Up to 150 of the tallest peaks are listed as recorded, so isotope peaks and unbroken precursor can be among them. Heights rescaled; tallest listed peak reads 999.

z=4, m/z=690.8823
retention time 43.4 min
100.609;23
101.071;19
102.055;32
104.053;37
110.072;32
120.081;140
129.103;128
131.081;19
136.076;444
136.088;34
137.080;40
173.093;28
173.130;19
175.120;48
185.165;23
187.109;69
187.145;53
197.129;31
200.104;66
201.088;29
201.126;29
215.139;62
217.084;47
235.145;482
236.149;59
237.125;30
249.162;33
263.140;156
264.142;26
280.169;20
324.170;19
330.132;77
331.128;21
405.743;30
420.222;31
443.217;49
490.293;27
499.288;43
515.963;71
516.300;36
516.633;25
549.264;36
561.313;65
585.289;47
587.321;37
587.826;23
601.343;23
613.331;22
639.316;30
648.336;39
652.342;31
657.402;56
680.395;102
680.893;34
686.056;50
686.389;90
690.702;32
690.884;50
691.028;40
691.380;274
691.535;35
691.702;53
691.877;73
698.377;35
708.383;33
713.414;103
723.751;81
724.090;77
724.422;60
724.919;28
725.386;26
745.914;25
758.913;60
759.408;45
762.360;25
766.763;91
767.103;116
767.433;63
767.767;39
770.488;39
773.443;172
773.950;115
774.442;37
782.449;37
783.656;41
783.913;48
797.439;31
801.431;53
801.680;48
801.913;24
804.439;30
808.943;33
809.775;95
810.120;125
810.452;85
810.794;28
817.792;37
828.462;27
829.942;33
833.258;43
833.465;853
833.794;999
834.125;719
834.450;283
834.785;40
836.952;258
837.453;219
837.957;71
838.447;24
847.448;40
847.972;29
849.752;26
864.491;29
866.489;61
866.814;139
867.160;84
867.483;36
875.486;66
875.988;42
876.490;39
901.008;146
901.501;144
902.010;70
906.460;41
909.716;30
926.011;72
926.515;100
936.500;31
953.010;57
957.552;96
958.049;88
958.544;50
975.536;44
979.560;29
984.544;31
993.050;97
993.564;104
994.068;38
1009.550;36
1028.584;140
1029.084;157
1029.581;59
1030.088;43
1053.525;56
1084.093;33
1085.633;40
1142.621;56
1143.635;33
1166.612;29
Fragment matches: y24³⁺ M+1 (833.794) | y24³⁺ (833.465) | y24³⁺ M+2 (834.125) | a2 (235.145) | imm(Y) (136.076) | y16²⁺ (836.952) | y16²⁺ M+1 (837.453) | y20²⁺ M+1 (1029.084) | b2 (263.140) | y17²⁺ (901.008) | y20²⁺ (1028.584) | y22³⁺ M+1 (767.103) | y19²⁺ (993.050) | y18²⁺ (957.552) | y23³⁺ (809.775) | y22³⁺ (766.763) | b19³⁺ (686.389) | y18²⁺ M+1 (958.049) | y21³⁺ (723.751) | internal AEE (330.132) | y21³⁺ M+1 (724.090) | y16²⁺ M+2 (837.957) | y22³⁺ M+2 (767.433) | internal TL (215.139) | y25³⁺ (866.489) | y14²⁺ (758.913) | y21³⁺ M+2 (724.422) | a2 M+1 (236.149) | y20²⁺ M+2 (1029.581) | internal TL-CO (187.145) | p⁴⁺ (690.884) | y20³⁺ (686.056) | y18²⁺ M+2 (958.544) | internal AEEI (443.217) | y1 (175.120) | y14²⁺ M+1 (759.408) | y20²⁺ M+3 (1030.088) | imm(Y) M+1 (137.080) | y22³⁺ M+3 (767.767) | y11²⁺ (587.321) | y13²⁺ (708.383) | imm(E) (102.055) | internal TL-H2O (197.129) | y19-NH3²⁺ (984.544) | internal VT (201.126) | internal AE (201.088) | internal AT (173.093) | b2 M+1 (264.142) | y11²⁺ M+1 (587.826) | internal VT-CO (173.130)
Interpretation: YVAEEIAALKGVTLEELARATTANAR (0.99)
Modifications: none
Explained intensity: 56%
Protein: TatD DNase family protein (SAMN02745219_02115, A0A1M6HVH7)
Position in protein: 226-251
Precursor neutral mass: 2759.500 Da
Stretches of unproven order: G11-V12, L14-E15, E16-R19, A20-A25

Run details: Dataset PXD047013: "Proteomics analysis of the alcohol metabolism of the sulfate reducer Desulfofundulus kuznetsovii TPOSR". In terms of species, the sample is from Desulfofundulus sp. TPOSR. Experimental condition: strain: TPOSR (DSM 110707); genome: GCF_011393055.1; material: cells; treatment: lactate (20 mM) as electron donor; time: mid-exponential phase. Cleaved with trypsin. Instrument = Orbitrap Exploris 480; fragmentation = HCD.